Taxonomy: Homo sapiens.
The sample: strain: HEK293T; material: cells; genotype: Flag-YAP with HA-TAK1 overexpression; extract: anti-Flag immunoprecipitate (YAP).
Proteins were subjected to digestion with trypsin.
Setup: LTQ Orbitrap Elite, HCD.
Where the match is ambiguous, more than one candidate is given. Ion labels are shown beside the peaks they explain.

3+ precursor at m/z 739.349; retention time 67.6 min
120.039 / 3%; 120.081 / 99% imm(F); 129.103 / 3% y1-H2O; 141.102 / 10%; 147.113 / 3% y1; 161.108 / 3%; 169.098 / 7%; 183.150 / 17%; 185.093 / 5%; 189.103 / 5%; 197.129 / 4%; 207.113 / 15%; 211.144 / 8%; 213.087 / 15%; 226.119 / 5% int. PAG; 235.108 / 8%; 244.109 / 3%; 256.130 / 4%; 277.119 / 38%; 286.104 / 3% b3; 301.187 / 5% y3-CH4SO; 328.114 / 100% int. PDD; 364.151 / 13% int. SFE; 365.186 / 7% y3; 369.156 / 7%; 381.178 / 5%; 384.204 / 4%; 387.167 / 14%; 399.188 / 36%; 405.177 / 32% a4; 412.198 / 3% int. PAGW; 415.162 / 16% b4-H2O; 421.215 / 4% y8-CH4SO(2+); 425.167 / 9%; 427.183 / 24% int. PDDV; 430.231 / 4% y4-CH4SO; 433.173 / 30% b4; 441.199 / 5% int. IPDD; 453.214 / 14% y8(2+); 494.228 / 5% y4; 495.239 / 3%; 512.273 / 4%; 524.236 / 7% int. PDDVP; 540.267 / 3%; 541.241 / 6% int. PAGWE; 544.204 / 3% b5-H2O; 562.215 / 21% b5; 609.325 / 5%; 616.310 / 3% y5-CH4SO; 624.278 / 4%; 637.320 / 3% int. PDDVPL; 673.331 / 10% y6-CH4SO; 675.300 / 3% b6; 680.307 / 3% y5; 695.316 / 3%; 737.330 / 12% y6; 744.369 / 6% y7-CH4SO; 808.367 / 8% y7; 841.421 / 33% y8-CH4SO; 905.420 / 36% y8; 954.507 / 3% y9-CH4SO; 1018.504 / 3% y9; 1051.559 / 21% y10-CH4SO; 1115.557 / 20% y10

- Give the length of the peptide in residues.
  Number of residues: 20.

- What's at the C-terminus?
  Lysine, written K.

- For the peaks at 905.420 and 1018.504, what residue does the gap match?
  Taking the difference yields 113.084, in agreement with leucine or isoleucine (L/I), residue mass 113.084.

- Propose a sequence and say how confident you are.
    (-17.03)-QSSFEIPDDVPLPAGWEM(+15.99)AK 99%

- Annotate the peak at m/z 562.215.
  Assignment for m/z 562.215: b5, i.e. the first 5 residues (QSSFE), charge 1+.

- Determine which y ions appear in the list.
  y1, y3, y4, y5, y6, y7, y8, y9 and y10.